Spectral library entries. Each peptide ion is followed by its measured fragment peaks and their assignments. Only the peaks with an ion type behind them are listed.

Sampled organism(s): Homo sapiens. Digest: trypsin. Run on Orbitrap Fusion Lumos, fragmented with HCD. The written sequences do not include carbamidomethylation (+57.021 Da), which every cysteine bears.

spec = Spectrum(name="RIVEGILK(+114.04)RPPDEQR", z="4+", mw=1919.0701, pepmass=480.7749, peak_mz=[175.117, 432.220, 449.231, 498.304, 555.326, 570.302, 626.841, 668.407, 711.894], int=[15, 22, 28, 16, 100, 77, 74, 34, 19], label=["y1", "y3", "y7++", "b4", "b5", "y8++", "y9++", "b6", "y11++"])
Certainty: 0.99

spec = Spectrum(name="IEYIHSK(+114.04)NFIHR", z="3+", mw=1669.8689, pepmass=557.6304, peak_mz=[175.119, 215.138, 243.134, 312.176, 576.805, 714.882, 770.399, 779.402, 1015.535, 1152.602], int=[18, 54, 33, 18, 100, 44, 47, 71, 56, 36], label=["y1", "a2", "b2", "y2", "y8++", "y10++", "y11-H2O++", "y11++", "y7", "y8"])
Certainty: 0.99